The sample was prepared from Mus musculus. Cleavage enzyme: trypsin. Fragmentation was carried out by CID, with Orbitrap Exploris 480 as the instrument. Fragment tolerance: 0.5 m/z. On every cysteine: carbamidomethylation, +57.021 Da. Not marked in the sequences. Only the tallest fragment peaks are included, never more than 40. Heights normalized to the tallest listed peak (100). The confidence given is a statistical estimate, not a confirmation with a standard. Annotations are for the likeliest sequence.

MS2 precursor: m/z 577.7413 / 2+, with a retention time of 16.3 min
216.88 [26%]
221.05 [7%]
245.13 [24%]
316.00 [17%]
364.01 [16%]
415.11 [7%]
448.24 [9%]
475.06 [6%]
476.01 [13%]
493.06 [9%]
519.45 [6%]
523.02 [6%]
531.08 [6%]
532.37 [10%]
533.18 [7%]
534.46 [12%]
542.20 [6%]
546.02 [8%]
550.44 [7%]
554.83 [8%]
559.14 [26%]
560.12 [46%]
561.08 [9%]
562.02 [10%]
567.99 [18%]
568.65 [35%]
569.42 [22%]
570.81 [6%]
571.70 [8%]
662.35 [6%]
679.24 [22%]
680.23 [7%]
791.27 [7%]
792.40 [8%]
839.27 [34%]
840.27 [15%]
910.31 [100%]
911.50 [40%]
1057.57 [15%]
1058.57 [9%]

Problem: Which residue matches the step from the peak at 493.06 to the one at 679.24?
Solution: A residue mass of 186.08, that of tryptophan (W), matches the observed gap of 186.18.

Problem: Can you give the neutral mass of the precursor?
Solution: 1153.468 Da, i.e. (m/z − 1.00728) × 2.

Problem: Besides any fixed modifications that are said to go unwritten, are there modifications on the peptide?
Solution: No, none.

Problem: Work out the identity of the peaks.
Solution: 364.01 y(3) +CGK, 493.06 y(4) +E, 679.24 y(5) +W, 839.27 y(6) +C, 910.31 y(7) +A, 1057.57 y(8) +F, 245.13 b(2) +PF, 316.00 b(3) +A, 476.01 b(4) +C, 791.27 b(6) +WE, 475.06 y(4)-H2O, 448.24 a(4), 568.65 p-H2O(2+), 680.23 y(5) isotope, 840.27 y(6) isotope, 911.50 y(7) isotope, 1058.57 y(8) isotope

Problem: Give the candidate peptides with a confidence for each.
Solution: PFACWECGK (prob. 0.99)

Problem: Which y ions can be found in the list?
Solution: y3, y4, y5, y6, y7 and y8.

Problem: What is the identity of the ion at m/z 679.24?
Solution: Identity of m/z 679.24: y(5) - the last 5 residues (WECGK), charge 1+.

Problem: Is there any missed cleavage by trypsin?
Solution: Count: 0.

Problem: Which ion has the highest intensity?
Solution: m/z 910.31 represents y(7), namely the last 7 residues (ACWECGK), charge 1+.